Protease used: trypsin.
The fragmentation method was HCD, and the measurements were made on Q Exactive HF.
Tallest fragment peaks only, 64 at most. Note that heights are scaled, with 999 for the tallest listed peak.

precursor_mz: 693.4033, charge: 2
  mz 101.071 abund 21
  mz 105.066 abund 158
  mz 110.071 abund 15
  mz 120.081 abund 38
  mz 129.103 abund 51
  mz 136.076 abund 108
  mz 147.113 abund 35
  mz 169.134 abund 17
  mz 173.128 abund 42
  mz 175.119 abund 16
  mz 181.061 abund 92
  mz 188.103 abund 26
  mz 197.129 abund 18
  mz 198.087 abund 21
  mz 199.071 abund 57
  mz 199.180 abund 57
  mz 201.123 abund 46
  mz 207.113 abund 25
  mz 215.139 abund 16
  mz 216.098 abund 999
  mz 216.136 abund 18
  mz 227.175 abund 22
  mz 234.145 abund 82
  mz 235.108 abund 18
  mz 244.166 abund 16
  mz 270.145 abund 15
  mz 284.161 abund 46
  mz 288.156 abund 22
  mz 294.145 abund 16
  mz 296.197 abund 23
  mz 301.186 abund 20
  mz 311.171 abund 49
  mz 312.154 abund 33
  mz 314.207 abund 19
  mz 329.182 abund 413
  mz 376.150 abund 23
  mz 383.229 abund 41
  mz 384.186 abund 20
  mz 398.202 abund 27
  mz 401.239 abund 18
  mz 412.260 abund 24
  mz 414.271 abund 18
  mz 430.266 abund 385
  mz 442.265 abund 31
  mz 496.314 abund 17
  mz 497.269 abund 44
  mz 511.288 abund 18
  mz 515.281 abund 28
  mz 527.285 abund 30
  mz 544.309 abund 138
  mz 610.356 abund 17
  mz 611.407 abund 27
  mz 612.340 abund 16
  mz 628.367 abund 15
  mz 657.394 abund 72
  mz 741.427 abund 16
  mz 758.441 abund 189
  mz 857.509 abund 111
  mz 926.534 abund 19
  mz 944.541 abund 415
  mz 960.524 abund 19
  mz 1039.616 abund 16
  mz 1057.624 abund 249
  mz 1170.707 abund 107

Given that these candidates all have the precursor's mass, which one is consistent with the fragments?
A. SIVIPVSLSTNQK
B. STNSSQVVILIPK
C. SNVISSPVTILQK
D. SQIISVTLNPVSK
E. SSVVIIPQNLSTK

D, sequence SQIISVTLNPVSK. Ion types: b and y; matched: 2 for A, 2 for B, 1 for C, 14 for D and 1 for E.

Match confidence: 99%
Fragment annotation: 147.11 is y1, 234.15 is y2, 430.27 is y4, 544.31 is y5, 657.39 is y6, 758.44 is y7, 857.51 is y8, 944.54 is y9, 1057.62 is y10, 1170.71 is y11, 216.10 is b2, 329.18 is b3, 442.27 is b4, 628.37 is b6, 129.10 is y1-H2O, 216.14 is y2-H2O, 527.29 is y5-NH3, 926.53 is y9-H2O, 1039.62 is y10-H2O, 198.09 is b2-H2O, 199.07 is b2-NH3, 311.17 is b3-H2O, 312.15 is b3-NH3, 511.29 is b5-H2O, 610.36 is b6-H2O, 188.10 is a2, 301.19 is a3, 414.27 is a4, 169.13 is int PV-CO, 173.13 is int IS-CO, 197.13 is int PV, 199.18 is int II-CO, 201.12 is int IS, 215.14 is int TL, 227.18 is int II, 270.15 is int SVT-H2O, 284.16 is int PVS, 288.16 is int SVT, 296.20 is int IIS-H2O, 314.21 is int IIS, 398.20 is int NPVS, 401.24 is int ISVT, 101.07 is immonium Q